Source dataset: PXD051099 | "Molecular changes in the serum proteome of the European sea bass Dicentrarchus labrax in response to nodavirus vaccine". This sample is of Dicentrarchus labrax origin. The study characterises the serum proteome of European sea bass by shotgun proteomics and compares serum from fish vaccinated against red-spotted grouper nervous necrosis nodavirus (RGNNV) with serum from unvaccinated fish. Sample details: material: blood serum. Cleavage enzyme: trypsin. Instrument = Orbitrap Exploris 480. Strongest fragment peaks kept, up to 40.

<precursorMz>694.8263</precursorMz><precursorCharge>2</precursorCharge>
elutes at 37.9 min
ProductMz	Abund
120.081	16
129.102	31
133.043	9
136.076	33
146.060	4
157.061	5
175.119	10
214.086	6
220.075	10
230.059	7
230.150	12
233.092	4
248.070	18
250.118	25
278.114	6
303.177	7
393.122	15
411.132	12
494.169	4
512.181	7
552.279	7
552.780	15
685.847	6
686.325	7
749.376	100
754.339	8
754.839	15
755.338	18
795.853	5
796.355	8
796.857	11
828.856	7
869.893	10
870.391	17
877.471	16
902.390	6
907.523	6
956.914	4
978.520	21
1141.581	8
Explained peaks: 175.119 y1 +R | 749.376 y6 | 877.471 y7 +K | 978.520 y8 +T | 1141.581 y9 +Y | 248.070 b2 +C(+57.02)S | 411.132 b3 +Y | 512.181 b4 +T | 230.059 b2-H2O | 393.122 b3-H2O | 494.169 b4-H2O | 133.043 a1 | 220.075 a2 | 230.150 int(TK) | 120.081 Imm-F | 136.076 Imm-Y
Call: C(+57.02)SYTKPFVC(+57.02)AR, confident, 99%
Formula: C60H93N17O17S2
Backbone bonds with an ion: 5 of 10
Protein match: C-type lectin domain-containing protein (LOC127363565, A0A8P4GFC2)
Organism: Dicentrarchus labrax
Neutral mass: 1387.638 Da
Termini: one end was not made by the enzyme
Residues the ladder does not order: C1-S2, P6-A10